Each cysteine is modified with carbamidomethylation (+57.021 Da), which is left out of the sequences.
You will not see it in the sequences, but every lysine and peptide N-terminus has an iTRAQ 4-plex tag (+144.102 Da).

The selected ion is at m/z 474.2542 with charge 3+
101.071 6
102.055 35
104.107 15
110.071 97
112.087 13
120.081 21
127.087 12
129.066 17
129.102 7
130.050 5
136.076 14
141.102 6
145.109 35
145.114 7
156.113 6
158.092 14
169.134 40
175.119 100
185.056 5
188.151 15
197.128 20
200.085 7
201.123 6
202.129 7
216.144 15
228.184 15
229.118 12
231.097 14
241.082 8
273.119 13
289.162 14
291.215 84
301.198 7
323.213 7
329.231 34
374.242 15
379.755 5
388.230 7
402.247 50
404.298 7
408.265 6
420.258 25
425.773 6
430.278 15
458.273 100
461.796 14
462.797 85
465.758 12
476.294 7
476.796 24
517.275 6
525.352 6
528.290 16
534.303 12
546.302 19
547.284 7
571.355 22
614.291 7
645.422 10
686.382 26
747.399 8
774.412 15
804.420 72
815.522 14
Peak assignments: 291.215 y1 +K | 420.258 y2 +E | 534.303 y3 +N | 216.144 b1 +A | 329.231 b2 +L | 458.273 b3 +E | 571.355 b4 +L | 686.382 b5 +D | 402.247 y2-H2O | 517.275 y3-NH3 | 188.151 a1 | 430.278 a3 | 102.055 imm E | 145.109 intact tag
Proposed peptide: ALELDSNNEK [99%]
Modified residues: only the fixed ones
Monoisotopic mass: 1419.7449 Da
Error: -2.9 ppm
Intensity explained: 35%
Residues the ladder does not order: S6-N7

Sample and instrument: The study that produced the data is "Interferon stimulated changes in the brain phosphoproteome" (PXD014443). The biological source of the sample is Mus musculus. Experimental condition: material: primary astrocytes; extract: singly phosphorylated peptides; fraction: 2. The protein sample was treated with trypsin for digestion. Spectra from Q Exactive.